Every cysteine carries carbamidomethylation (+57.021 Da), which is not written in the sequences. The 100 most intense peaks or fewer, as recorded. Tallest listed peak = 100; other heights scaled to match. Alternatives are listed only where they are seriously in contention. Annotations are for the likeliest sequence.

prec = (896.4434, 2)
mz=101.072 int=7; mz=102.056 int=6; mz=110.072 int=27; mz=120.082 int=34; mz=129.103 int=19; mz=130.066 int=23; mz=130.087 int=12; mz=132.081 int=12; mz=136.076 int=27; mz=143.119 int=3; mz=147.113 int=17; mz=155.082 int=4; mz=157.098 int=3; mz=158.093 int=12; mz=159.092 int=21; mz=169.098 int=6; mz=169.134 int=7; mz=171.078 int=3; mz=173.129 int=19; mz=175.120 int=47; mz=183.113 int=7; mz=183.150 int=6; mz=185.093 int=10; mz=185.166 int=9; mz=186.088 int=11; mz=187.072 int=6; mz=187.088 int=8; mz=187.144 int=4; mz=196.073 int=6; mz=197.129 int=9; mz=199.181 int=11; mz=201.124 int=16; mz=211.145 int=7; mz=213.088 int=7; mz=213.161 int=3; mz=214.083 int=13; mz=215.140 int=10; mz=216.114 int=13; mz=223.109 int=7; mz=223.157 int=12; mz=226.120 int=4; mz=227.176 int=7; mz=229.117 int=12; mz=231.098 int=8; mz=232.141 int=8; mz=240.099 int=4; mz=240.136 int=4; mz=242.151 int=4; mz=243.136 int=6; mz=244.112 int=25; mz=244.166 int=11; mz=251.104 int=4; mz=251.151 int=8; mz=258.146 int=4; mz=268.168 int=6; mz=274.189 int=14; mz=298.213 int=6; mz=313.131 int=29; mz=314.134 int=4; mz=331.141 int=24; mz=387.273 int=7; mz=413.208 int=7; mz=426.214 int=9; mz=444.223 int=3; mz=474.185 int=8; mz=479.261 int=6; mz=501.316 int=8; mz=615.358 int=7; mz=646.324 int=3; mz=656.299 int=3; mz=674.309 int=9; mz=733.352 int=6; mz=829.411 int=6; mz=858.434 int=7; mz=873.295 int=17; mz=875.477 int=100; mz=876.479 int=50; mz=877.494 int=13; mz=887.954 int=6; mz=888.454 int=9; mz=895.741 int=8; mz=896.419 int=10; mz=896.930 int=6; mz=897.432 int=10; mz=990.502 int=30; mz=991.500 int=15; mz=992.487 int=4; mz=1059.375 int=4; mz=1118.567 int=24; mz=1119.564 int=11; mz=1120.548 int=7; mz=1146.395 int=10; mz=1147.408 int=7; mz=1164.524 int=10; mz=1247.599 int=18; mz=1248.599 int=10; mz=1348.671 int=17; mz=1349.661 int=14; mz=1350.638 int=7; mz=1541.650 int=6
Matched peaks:
175.120: y1
274.189: y2
387.273: y3
501.316: y4
615.358: y5
875.477: y7
990.502: y8
1118.567: y9
1247.599: y10
1348.671: y11
244.112: b2
331.141: b3
444.223: b4
674.309: b6
158.093: y1-NH3
313.131: b3-H2O
426.214: b4-H2O
656.299: b6-H2O
216.114: a2
646.324: a6
173.129: int SL-CO
183.113: int SL-H2O
185.093: int DP-CO
185.166: int IV-CO
187.144: int LT-CO
197.129: int LT-H2O
201.124: int SL
213.088: int DP
213.161: int IV
215.140: int LT
231.098: int TE
474.185: int TEQD
101.072: imm Q
102.056: imm E
136.076: imm Y
159.092: imm W
314.134: b3-H2O isotope
876.479: y7 isotope
991.500: y8 isotope
1119.564: y9 isotope
1248.599: y10 isotope
Peptide matches:
#1 GWSLTEQDPYNNIVR (firm)
Elemental formula: C79H118N22O26; Intensity explained: 56%; Bond coverage: 12 of 14; Protein match: Methylmalonyl-CoA mutase, mitochondrial (MMUT, P22033); Protein positions: 355-369; Organism: Homo sapiens; Residues whose order the peaks leave open: G1-W2, P9-Y10

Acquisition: The sample was prepared from Homo sapiens. Sample conditions: method: Q Exactive, LC-MS/MS. MS2 fragmentation method: HCD.